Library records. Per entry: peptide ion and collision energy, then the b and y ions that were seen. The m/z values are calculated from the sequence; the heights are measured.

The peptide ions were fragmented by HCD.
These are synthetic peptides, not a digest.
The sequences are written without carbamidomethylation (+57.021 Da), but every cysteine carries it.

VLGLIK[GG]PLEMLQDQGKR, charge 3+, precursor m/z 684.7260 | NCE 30
175.119 11 y1
213.160 35 b2
270.181 39 b3
360.235 4 y3
366.193 2 y6(2+)
383.265 16 b4
422.735 4 y7(2+)
488.294 16 y4
496.349 4 b5
552.777 3 y9(2+)
603.321 17 y5
609.319 4 y10(2+)
657.845 79 y11(2+)
731.379 28 y6
738.487 4 b6
778.914 100 y12(2+)
835.456 42 y13(2+)
844.464 16 y7
891.998 8 y14(2+)
920.509 66 y15(2+)
975.504 15 y8
977.051 8 y16(2+)
1104.547 11 y9
1217.631 4 y10
1314.683 61 y11

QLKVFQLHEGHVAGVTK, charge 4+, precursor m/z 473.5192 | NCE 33
147.113 38 y1
242.150 6 b2
248.160 63 y2
287.682 2 y6(2+)
345.517 6 y10(3+)
347.229 7 y3
356.211 7 y7(2+)
383.212 2 y11(3+)
384.722 7 y8(2+)
404.250 51 y4
425.898 1 y12(3+)
449.243 7 y9(2+)
474.921 5 y13(3+)
475.287 100 y5
507.944 2 y14(3+)
517.773 41 y10(2+)
550.642 4 y15(3+)
574.356 22 y6
582.321 18 b16(3+)
616.382 8 b5
638.344 4 y12(2+)
659.357 9 b11(2+)
711.415 5 y7
711.878 12 y13(2+)
761.412 10 y14(2+)
768.436 14 y8
897.479 12 y9
1034.538 5 y10
1147.622 4 y11

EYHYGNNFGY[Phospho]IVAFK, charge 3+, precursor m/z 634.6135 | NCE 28
147.113 12 y1
294.181 21 y2
365.218 33 y3
430.172 11 b3
439.215 4 y7(2+)
439.675 3 b7(2+)
464.287 24 y4
512.749 12 y8(2+)
513.209 7 b8(2+)
577.371 21 y5
593.235 3 b4
663.235 3 b10(2+)
764.300 11 b6
820.400 27 y6
877.422 100 y7
878.364 42 b14(2+)
1024.490 8 y8
1082.433 2 b9